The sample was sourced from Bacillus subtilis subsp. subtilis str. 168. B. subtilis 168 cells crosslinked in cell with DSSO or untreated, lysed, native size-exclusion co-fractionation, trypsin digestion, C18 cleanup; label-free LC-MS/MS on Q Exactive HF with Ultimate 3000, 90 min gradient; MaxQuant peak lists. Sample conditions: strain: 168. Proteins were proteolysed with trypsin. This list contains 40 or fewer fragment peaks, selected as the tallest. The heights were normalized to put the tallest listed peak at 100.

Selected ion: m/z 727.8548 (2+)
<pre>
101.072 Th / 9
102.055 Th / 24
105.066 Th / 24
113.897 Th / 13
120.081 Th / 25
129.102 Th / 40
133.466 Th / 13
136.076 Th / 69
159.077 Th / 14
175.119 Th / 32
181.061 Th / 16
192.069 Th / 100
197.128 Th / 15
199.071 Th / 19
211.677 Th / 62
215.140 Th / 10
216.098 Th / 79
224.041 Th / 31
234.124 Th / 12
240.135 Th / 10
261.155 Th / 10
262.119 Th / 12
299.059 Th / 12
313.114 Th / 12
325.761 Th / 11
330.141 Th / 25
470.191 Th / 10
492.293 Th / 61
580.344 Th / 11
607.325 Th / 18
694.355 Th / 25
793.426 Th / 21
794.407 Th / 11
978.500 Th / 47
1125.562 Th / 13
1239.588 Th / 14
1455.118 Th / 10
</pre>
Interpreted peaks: 175.119 is y1; 492.293 is y4; 607.325 is y5; 694.355 is y6; 793.426 is y7; 978.500 is y9; 1125.562 is y10; 216.098 is b2; 330.141 is b3; 199.071 is b2-NH3; 313.114 is b3-NH3; 234.124 is int. NF-CO; 262.119 is int. NF; 101.072 is imm Q; 120.081 is imm F
Candidates: {"SQNFGQVSN[Deamidated]AFVR": 0.99}
Elemental formula: C63H95N19O21; Theoretical neutral mass: 1453.6950 Da; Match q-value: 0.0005; Neutral mass: 1453.695 Da; Residues whose order the peaks leave open: S1-Q2, G5-Q6, A10-V12